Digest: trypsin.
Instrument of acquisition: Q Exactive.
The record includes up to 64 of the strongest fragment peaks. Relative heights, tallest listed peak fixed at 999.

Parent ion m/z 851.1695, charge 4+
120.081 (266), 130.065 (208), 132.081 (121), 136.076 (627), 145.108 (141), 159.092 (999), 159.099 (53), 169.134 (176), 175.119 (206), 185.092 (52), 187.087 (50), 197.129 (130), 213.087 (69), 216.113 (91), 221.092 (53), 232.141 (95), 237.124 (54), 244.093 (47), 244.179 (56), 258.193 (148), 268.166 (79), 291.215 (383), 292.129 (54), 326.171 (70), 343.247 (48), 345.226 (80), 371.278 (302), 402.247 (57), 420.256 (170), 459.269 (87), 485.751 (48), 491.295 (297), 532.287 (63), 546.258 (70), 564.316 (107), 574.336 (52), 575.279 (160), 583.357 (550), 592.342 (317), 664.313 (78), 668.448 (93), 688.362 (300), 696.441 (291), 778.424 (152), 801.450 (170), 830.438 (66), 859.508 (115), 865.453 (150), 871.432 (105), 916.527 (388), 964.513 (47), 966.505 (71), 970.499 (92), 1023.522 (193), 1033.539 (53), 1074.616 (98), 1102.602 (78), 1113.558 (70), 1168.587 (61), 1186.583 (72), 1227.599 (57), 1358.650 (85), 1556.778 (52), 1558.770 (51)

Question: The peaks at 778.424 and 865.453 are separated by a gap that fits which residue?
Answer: Gap: 87.029 | Match: serine (S) | Residue mass: 87.032

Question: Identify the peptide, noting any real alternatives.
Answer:
- [+144.1021]-LLPDIYGWPVASDNWDQTYGTSWTAEK[+144.1021]	firm

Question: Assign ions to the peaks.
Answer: 136.076 (Imm-Y); 145.108 (cleaved tag); 159.092 (Imm-W); 169.134 (PV-CO internal); 185.092 (PD-CO internal); 197.129 (PV internal); 213.087 (PD internal); 221.092 (YG internal); 244.093 (DQ internal); 258.193 (b1+); 268.166 (PVA internal); 291.215 (y1+); 326.171 (LPD internal); 371.278 (b2+); 402.247 (y2-H2O+); 420.256 (y2+); 491.295 (y3+); 546.258 (PDIYG internal); 574.336 (y4-H2O+); 583.357 (b4+); 592.342 (y4+); 668.448 (a5+); 696.441 (b5+); 778.424 (y5+); 859.508 (b6+); 865.453 (y6+); 916.527 (b7+); 966.505 (y7+); 1023.522 (y8+); 1074.616 (a8+); 1102.602 (b8+); 1186.583 (y9+)

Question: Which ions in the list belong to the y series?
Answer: y1, y2, y3, y4, y5, y6, y7, y8 and y9.

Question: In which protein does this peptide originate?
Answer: Neprilysin (Mme, Q61391), residues 160 to 186.

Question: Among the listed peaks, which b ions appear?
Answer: b1, b2, b4, b5, b6, b7 and b8.

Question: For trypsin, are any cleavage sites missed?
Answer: No missed cleavages.